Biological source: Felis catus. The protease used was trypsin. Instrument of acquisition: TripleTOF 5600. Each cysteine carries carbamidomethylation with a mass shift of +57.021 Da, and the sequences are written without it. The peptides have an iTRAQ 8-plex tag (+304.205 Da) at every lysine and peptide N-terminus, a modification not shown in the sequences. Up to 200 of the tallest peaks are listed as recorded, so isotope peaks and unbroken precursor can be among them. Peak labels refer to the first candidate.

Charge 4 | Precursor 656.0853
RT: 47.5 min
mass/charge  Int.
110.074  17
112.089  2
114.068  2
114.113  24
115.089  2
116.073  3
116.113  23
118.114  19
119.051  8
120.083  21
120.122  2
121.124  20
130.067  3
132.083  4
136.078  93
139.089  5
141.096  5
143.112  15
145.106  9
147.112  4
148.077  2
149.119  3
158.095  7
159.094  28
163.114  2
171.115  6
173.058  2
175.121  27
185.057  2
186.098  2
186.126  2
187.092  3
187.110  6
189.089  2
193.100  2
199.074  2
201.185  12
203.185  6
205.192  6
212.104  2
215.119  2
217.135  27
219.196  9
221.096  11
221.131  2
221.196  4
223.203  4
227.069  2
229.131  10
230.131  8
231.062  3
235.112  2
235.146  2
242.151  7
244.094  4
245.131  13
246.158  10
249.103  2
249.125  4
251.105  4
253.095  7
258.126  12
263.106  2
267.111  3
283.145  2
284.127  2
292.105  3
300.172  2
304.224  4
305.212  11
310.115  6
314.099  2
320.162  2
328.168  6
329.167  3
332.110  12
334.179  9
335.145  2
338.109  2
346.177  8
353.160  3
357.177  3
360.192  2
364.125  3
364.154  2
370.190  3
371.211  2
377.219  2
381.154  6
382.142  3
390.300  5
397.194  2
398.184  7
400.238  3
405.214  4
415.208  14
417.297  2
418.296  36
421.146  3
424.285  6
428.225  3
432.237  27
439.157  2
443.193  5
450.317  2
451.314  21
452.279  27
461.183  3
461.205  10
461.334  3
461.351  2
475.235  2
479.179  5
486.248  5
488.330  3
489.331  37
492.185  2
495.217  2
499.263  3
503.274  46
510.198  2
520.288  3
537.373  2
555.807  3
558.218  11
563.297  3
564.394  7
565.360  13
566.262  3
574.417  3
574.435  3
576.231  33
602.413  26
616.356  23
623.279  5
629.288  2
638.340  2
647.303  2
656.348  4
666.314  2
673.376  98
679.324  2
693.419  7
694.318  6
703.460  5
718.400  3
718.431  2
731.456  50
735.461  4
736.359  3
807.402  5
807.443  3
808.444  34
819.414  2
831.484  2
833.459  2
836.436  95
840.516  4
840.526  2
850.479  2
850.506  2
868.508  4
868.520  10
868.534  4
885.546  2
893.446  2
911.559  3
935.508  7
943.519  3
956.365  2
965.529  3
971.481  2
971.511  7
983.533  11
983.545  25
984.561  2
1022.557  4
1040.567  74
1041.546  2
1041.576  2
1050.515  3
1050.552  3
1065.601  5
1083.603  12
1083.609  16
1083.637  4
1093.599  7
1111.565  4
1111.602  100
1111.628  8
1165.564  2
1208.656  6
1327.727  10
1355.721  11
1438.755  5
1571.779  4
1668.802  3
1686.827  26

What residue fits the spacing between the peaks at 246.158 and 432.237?
With a residue mass of 186.079, tryptophan (W) matches the gap of 186.079.

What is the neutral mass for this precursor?
Multiplying (m/z − 1.00728) by 4 gives a neutral mass of 2620.312 Da.

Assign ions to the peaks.
- y1 +R, 175.121
- y2 +A, 246.158
- y3 +W, 432.237
- y4 +A, 503.274
- y5 +L, 616.356
- y6 +G, 673.376
- y7 +Y, 836.436
- y8 +V, 935.508
- y10 +DD, 1165.564
- b1 +L, 418.296
- b2 +A, 489.331
- b3 +L, 602.413
- b4 +E, 731.456
- b5 +H, 868.520
- b6 +D, 983.545
- b7 +G, 1040.567
- b8 +A, 1111.602
- b9 +P, 1208.656
- b10 +F, 1355.721
- b12 +TD, 1571.779
- b13 +D, 1686.827
- b14++ +V, 893.446
- y1-NH3, 158.095
- y2-NH3, 229.131
- y3-NH3, 415.208
- y4-NH3, 486.248
- y5-NH3++, 300.172
- y7-NH3, 819.414
- b5-H2O, 850.506
- b6-H2O, 965.529
- b7-H2O, 1022.557
- b8-H2O, 1093.599
- b11-H2O, 1438.755
- b13-H2O, 1668.802
- a1, 390.300
- a2, 461.334
- a3, 574.417
- a4, 703.460
- a5, 840.526
- a8, 1083.609
- a10, 1327.727
- int. GL, 171.115
- int. AW-CO, 230.131
- int. DD, 231.062
- int. GLA, 242.151
- int. DGA, 244.094
- int. FT, 249.125
- int. HD, 253.095
- int. AW, 258.126
- int. HDG, 310.115
- int. TDD-H2O, 314.099
- int. VYG, 320.162
- int. PFT-H2O, 328.168
- int. TDD, 332.110
- int. PFT, 346.177
- int. HDGA, 381.154
- int. YGLA, 405.214
- int. EHDG, 439.157
- int. PFTD, 461.205
- int. FTDD, 479.179
- int. LEHD, 495.217
- int. PFTDD, 576.231
- immonium H, 110.074
- immonium Y, 136.078
- immonium W, 159.094
- whole tag, 305.212
- reporter ion, 114.113
- reporter ion, 116.113
- reporter ion, 118.114
- reporter ion, 120.122
- b7 isotope, 1041.576

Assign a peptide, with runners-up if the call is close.
LALEHDGAPFTDDVYGLAWAR [99%]

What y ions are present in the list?
y1, y2, y3, y4, y5, y6, y7, y8 and y10.